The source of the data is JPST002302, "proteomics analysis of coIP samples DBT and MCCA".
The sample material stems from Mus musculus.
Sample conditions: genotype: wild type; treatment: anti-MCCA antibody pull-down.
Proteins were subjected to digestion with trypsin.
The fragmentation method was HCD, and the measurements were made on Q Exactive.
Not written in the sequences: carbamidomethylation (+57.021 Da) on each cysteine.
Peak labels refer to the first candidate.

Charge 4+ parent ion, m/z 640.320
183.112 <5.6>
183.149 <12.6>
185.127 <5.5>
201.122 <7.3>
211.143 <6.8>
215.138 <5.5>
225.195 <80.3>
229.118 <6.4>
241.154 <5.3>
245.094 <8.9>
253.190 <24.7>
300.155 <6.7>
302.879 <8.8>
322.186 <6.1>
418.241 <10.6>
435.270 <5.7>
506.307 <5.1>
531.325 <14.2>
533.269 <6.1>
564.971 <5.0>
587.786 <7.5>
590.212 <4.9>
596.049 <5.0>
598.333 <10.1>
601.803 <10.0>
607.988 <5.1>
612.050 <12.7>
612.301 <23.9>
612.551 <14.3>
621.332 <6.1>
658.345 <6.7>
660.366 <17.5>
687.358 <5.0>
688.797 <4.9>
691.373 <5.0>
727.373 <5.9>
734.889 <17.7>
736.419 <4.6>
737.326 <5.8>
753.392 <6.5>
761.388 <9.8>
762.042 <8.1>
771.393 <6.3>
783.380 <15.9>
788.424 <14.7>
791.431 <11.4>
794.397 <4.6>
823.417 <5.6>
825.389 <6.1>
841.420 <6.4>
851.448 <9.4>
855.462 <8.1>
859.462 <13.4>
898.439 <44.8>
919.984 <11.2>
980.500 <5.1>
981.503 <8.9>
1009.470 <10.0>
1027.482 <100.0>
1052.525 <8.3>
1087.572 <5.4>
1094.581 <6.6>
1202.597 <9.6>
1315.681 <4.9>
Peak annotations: 183.15 -> a2; 211.14 -> b2; 300.16 -> int(DLA); 418.24 -> y3; 531.33 -> y4; 587.79 -> y20++++; 590.21 -> int(PM(ox)SEE); 601.80 -> y10++; 612.05 -> y21++++; 612.30 -> y21++++ 13C; 612.55 -> y21++++ 13C2; 658.35 -> y11++; 660.37 -> y5; 771.39 -> y6-NH3; 783.38 -> y20+++; 788.42 -> y6; 823.42 -> y14++; 859.46 -> y7; 1052.53 -> y18++; 1087.57 -> y9; 1202.60 -> y10; 1315.68 -> y11
Assignment: LPPM(ox)SEELSDKIDDLAQEIKDR
Assignment confidence: 0.99
Modifications: oxidation on M4 | Matched intensity: 31% | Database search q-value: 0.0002 | Precursor neutral mass: 2557.251 Da | Order taken from the database: P3-M4, S5-L8, S9-K11, D14-L15, K20-R22